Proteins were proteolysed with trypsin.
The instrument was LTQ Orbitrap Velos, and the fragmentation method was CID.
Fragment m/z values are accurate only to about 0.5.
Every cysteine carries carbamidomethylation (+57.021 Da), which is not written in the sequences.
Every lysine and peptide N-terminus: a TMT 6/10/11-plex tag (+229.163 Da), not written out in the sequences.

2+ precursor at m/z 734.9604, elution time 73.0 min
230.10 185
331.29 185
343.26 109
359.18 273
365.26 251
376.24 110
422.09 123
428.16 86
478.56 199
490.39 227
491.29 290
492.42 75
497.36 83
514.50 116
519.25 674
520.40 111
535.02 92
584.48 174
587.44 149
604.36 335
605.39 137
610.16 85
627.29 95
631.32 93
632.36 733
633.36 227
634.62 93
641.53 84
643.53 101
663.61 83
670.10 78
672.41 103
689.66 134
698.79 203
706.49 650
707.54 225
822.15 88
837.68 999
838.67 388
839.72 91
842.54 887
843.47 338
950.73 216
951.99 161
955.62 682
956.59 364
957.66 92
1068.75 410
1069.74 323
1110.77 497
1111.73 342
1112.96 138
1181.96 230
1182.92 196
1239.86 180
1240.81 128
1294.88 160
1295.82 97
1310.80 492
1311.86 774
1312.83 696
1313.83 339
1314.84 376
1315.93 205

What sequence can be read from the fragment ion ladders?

Precursor (2+) at m/z 734.9604: neutral mass 1467.906 Da.

The y ladder begins at 19.018 (water plus a proton) and is read from the C-terminus:
y ion 514.50: +495.48 = a gap, left open
y ion 837.68: +323.18 = a gap that fits C(+57.02) + Y, or H + W (order open)
y ion 950.73: +113.05 = L/I
y ion 1110.77: +160.04 = C(+57.02)
Difference between MH+ and the last y ion: 358.14 = E with the terminal +229.16

Start at 1.007 (a proton) and follow the b series from the N-terminus:
b1 359.18: +358.17 = E with the terminal +229.16
b2 519.25: +160.07 = C(+57.02)
b3 632.36: +113.11 = L/I
b5 842.54: +210.18 = a gap that fits L/I + P (order open)
b6 955.62: +113.08 = L/I
b7 1068.75: +113.13 = L/I
b9 1294.88: +226.13 = a gap that fits E + P, or L/I + L/I (order open)
Subtracting water and the last b ion from MH+: 156.02 = R

Sequence with mass gaps: ECL(210.18 Da)LL(226.13 Da)R. L is written for L/I.

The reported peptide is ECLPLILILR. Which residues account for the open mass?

PL weighs 210.137, for the gap of 210.18.
IL weighs 226.168, for the gap of 226.13.
Total: 1467.905 Da calculated, 1467.906 Da from the precursor.

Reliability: confident, 99%
Ions assigned: 514.50 [y4], 837.68 [y7], 950.73 [y8], 1110.77 [y9], 359.18 [b1], 519.25 [b2], 632.36 [b3], 842.54 [b5], 955.62 [b6], 1068.75 [b7], 1294.88 [b9], 497.36 [y4-NH3], 331.29 [a1], 491.29 [a2], 604.36 [a3], 520.40 [b2+i], 633.36 [b3+i], 838.67 [y7+i], 843.47 [b5+i], 956.59 [b6+i], 1069.74 [b7+i], 1111.73 [y9+i], 1295.82 [b9+i]